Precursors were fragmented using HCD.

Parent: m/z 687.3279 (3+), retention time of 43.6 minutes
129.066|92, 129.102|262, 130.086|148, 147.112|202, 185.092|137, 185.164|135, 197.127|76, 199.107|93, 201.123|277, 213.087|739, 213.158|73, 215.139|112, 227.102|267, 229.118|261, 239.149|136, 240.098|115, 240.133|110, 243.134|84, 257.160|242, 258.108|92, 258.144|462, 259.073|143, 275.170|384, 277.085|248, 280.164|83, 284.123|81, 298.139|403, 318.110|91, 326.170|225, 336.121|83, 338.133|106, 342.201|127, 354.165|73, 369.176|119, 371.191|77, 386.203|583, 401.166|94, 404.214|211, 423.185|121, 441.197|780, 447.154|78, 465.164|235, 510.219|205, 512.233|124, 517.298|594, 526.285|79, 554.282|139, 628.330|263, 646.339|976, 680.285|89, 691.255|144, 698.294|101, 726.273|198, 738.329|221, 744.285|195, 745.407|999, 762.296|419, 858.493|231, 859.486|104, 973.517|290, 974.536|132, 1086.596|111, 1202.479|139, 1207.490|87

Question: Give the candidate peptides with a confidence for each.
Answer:
- STM[+15.9949]EPEAPDLDLVEIEQK | near certain

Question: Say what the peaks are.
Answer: 129.102 (y1-H2O), 130.086 (y1-NH3), 147.112 (y1), 185.092 (internal-PD-CO), 185.164 (internal-LV-CO), 199.107 (internal-EP-CO), 201.123 (internal-DL-CO), 213.087 (internal-PD), 213.158 (internal-LV), 215.139 (internal-EI-CO), 227.102 (internal-EP), 229.118 (internal-DL), 240.098 (internal-EQ-H2O), 243.134 (internal-EI), 257.160 (y2-H2O), 258.108 (internal-EQ), 258.144 (y2-NH3), 259.073 (internal-M[+15.9949]E-H2O), 275.170 (y2), 277.085 (internal-M[+15.9949]E), 284.123 (internal-APD), 298.139 (internal-PEA), 318.110 (b3-H2O), 326.170 (internal-PDL), 336.121 (b3), 342.201 (internal-LDL), 371.191 (internal-IEQ), 386.203 (y3-H2O), 401.166 (b4-CH4SO), 404.214 (y3), 441.197 (internal-PDLD), 447.154 (b4-H2O), 465.164 (b4), 510.219 (internal-PEAPD), 517.298 (y4), 554.282 (internal-PDLDL), 628.330 (y5-H2O), 646.339 (y5), 691.255 (b6), 698.294 (b7-CH4SO), 744.285 (b7-H2O), 745.407 (y6), 762.296 (b7), 858.493 (y7), 973.517 (y8), 1086.596 (y9), 1202.479 (b11)

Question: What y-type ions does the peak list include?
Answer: y1, y2, y3, y4, y5, y6, y7, y8 and y9.

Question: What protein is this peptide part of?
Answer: Sorting nexin-9 (SNX9, Q9Y5X1), residues 381 to 398.

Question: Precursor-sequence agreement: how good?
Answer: m/z calculated: 687.3295. Resulting error: -2.4 ppm.

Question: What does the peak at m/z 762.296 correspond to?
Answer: m/z 762.296 represents b7, namely the first 7 residues (STMEPEA), charge 1+.